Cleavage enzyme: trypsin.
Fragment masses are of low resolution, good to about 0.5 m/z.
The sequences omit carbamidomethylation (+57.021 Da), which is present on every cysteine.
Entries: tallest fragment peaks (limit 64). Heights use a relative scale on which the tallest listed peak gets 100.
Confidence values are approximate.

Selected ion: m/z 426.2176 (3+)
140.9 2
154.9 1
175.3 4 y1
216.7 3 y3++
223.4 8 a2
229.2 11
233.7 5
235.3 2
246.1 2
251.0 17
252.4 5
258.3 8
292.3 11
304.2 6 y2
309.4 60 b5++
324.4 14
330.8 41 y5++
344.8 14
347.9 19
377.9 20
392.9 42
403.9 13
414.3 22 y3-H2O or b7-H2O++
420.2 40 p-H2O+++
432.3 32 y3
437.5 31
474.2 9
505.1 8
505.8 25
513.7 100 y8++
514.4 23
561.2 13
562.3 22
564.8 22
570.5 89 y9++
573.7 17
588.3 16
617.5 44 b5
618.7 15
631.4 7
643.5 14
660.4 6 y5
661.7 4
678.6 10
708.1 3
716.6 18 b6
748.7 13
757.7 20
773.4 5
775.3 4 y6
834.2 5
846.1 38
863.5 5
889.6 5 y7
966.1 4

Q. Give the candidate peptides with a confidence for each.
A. HLHNDVEKER
P(correct): 99%